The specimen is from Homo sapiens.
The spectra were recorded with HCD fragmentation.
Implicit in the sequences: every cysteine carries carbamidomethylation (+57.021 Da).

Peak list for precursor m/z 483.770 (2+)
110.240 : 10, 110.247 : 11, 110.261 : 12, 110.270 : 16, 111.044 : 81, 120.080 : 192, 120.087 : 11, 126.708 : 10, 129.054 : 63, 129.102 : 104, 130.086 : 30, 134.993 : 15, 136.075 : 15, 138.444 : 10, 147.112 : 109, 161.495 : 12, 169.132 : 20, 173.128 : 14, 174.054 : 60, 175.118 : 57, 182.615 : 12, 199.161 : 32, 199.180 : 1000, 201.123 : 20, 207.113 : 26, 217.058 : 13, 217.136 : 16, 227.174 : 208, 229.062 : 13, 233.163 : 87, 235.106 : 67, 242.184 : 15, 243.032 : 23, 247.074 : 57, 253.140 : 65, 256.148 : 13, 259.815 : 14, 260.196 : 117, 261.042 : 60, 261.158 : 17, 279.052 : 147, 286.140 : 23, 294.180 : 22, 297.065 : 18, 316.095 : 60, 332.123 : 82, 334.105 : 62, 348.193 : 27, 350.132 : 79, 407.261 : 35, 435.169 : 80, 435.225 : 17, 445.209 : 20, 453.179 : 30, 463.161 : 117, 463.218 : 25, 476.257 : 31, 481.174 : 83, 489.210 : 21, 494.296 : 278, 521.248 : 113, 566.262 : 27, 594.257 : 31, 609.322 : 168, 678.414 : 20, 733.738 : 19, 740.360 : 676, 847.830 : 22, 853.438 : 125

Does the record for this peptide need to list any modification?
None to report.

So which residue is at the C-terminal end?
K, lysine.

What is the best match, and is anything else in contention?
LLMDSFIK
Chance of being right: 0.99

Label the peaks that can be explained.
{"imm F": 120.08, "y1-H2O": 129.10, "y1-NH3": 130.09, "y1": 147.11, "a2": 199.18, "int(SF-CO)": 207.11, "b2": 227.17, "int(FI-CO)": 233.16, "int(SF)": 235.11, "y2-H2O": 242.18, "int(MD)": 247.07, "y2": 260.20, "int(FI)": 261.16, "int(MDS-H2O)": 316.10, "int(DSF-H2O)": 332.12, "int(MDS)": 334.11, "int(DSF)": 350.13, "y3": 407.26, "int(DSFI)": 463.22, "int(MDSF)": 481.17, "y4": 494.30, "y5": 609.32, "y6": 740.36, "y7": 853.44}

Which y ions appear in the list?
y1, y2, y3, y4, y5, y6 and y7.

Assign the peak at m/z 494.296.
The m/z 494.296 peak is y4, meaning the last 4 residues (SFIK), charge 1+.

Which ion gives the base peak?
The identity of the m/z 199.180 peak is a2: the first 2 residues (LL), charge 1+, minus CO.